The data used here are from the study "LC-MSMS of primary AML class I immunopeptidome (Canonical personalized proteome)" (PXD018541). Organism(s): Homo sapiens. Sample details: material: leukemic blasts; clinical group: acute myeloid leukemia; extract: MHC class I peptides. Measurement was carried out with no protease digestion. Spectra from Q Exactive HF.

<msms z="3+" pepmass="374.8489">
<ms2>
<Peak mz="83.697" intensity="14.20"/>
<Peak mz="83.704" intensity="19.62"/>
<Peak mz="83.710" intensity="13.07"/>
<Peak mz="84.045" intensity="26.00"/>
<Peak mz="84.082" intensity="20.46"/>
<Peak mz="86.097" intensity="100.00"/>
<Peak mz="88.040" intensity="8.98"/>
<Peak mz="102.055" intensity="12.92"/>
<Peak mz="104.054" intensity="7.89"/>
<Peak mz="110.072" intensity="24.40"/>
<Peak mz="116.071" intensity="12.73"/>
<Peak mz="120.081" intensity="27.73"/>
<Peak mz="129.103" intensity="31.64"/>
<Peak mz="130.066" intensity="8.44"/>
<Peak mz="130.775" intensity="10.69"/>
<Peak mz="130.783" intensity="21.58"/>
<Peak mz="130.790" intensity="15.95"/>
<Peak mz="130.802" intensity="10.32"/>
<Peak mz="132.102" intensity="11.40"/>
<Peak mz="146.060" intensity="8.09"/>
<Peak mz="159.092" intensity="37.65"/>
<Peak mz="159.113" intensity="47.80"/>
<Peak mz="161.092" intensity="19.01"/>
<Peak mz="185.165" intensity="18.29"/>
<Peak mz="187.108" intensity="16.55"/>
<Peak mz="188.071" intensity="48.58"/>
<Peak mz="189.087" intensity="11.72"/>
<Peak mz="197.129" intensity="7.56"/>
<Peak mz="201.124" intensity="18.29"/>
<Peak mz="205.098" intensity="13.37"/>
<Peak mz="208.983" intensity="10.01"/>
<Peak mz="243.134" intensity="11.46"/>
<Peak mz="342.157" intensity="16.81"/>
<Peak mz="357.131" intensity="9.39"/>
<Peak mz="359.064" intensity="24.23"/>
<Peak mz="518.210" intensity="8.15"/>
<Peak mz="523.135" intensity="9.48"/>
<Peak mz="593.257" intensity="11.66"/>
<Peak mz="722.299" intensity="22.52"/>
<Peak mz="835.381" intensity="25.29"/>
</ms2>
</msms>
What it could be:
1. TSVLENHHW: 0.99
Precursor error: -0.5 ppm | Intensity explained: 42% | Backbone bonds with an ion: 6 of 8 | Source protein: High affinity 3',5'-cyclic-AMP phosphodiesterase 7A (PDE7A, Q13946) | Position in protein: 278-286 | Species: Homo sapiens | Precursor neutral mass: 1121.525 Da
Ions assigned: 205.098 [y1] | 342.157 [y2] | 593.257 [y4] | 722.299 [y5] | 835.381 [y6] | 189.087 [b2] | 161.092 [a2] | 518.210 [int(ENHH)] | 84.045 [E-18 immonium] | 86.097 [L/I immonium] | 102.055 [E immonium] | 110.072 [H immonium] | 159.092 [W immonium]